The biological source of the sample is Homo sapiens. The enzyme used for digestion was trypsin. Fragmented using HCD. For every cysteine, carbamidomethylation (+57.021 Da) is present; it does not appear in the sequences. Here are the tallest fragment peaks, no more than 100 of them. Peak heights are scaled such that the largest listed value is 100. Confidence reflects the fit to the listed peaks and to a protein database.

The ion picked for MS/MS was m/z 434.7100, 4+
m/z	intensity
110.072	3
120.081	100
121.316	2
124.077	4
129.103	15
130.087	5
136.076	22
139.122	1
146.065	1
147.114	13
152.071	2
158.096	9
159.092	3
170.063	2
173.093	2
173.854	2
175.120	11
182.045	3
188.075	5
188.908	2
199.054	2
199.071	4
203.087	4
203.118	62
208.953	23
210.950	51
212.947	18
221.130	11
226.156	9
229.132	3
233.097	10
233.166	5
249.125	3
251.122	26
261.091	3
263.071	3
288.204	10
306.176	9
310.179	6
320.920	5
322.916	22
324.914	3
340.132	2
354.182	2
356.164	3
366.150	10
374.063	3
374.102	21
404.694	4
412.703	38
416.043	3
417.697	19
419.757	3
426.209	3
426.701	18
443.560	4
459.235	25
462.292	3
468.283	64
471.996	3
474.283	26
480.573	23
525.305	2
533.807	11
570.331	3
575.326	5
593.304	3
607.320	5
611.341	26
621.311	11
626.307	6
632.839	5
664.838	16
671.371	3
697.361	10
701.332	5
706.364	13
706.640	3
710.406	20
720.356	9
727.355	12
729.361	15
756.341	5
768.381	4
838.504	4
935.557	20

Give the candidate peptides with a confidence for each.
FMEDM(ox)MPKVHWLR (90%) / FMEDMM(ox)PKVHWLR (10%)
Too few site-determining ions to place the modification firmly.

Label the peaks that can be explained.
110.072  immonium H
120.081  immonium F
159.092  immonium W
175.120  y1
229.132  y3-NH3²⁺
251.122  a2
288.204  y2
306.176  y4²⁺
419.757  y6²⁺
443.560  y10³⁺
468.283  y7²⁺
474.283  y3
533.807  y8²⁺
575.326  y9-CH4SO²⁺
607.320  y9²⁺
611.341  y4
632.839  y10-CH4SO²⁺
664.838  y10²⁺
697.361  y11-CH4SO²⁺
710.406  y5
720.356  y11-H2O²⁺
729.361  y11²⁺
838.504  y6
935.557  y7